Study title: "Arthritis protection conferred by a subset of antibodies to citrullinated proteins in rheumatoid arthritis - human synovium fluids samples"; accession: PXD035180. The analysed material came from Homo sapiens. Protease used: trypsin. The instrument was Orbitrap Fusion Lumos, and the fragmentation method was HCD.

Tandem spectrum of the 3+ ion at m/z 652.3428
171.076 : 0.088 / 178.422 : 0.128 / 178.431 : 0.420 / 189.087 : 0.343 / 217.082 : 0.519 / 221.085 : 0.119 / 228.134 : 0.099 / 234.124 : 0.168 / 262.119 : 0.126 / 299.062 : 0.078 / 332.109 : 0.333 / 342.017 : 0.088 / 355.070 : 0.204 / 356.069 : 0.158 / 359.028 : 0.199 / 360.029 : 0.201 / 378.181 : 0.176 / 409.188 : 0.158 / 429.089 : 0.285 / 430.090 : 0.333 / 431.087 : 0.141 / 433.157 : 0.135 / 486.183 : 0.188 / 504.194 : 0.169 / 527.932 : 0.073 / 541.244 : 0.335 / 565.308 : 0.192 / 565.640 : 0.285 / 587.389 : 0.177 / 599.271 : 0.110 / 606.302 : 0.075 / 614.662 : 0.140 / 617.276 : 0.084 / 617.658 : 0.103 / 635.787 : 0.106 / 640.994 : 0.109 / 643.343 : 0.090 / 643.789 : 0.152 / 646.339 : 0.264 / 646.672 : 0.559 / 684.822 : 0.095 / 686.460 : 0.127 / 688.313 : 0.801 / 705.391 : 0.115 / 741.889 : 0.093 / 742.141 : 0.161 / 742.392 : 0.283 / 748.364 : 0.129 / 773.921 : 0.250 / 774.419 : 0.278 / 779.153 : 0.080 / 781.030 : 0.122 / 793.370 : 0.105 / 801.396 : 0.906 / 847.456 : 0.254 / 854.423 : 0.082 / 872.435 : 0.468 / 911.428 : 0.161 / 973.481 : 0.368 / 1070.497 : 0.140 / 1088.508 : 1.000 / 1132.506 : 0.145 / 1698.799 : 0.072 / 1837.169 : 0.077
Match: NFFHESGLEAHVALKAGK
Certainty: very likely
Elemental formula: C89H135N25O25; Monoisotopic mass: 1954.0061 Da; Precursor error: +0.2 ppm; Bonds covered: 6 of 17; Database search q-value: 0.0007; Protein: Apolipoprotein B-100 (APOB, P04114); Location: 904-921; Peptide ends: one end was not made by the enzyme; Stretches of unproven order: N1-F2, E5-A10, A13-K18
Annotated peaks:
171.076 : 0.088 (?) / 178.422 : 0.128 (?) / 178.431 : 0.420 (?) / 189.087 : 0.343 (?) / 217.082 : 0.519 (?) / 221.085 : 0.119 (?) / 228.134 : 0.099 (?) / 234.124 : 0.168 (a2) / 262.119 : 0.126 (b2) / 299.062 : 0.078 (?) / 332.109 : 0.333 (?) / 342.017 : 0.088 (?) / 355.070 : 0.204 (?) / 356.069 : 0.158 (?) / 359.028 : 0.199 (?) / 360.029 : 0.201 (?) / 378.181 : 0.176 (?) / 409.188 : 0.158 (b3) / 429.089 : 0.285 (?) / 430.090 : 0.333 (?) / 431.087 : 0.141 (?) / 433.157 : 0.135 (?) / 486.183 : 0.188 (?) / 504.194 : 0.169 (?) / 527.932 : 0.073 (?) / 541.244 : 0.335 (?) / 565.308 : 0.192 (y16+++) / 565.640 : 0.285 (y16+++ isotope) / 587.389 : 0.177 (y6) / 599.271 : 0.110 (?) / 606.302 : 0.075 (?) / 614.662 : 0.140 (?) / 617.276 : 0.084 (?) / 617.658 : 0.103 (?) / 635.787 : 0.106 (?) / 640.994 : 0.109 (?) / 643.343 : 0.090 (?) / 643.789 : 0.152 (?) / 646.339 : 0.264 (precursor-H2O+++) / 646.672 : 0.559 (precursor-NH3+++) / 684.822 : 0.095 (b12++) / 686.460 : 0.127 (y7) / 688.313 : 0.801 (?) / 705.391 : 0.115 (y14++) / 741.889 : 0.093 (?) / 742.141 : 0.161 (?) / 742.392 : 0.283 (?) / 748.364 : 0.129 (?) / 773.921 : 0.250 (y15++) / 774.419 : 0.278 (y15++ isotope) / 779.153 : 0.080 (?) / 781.030 : 0.122 (?) / 793.370 : 0.105 (?) / 801.396 : 0.906 (?) / 847.456 : 0.254 (y16++) / 854.423 : 0.082 (?) / 872.435 : 0.468 (?) / 911.428 : 0.161 (?) / 973.481 : 0.368 (?) / 1070.497 : 0.140 (?) / 1088.508 : 1.000 (?) / 1132.506 : 0.145 (b10) / 1698.799 : 0.072 (?) / 1837.169 : 0.077 (?)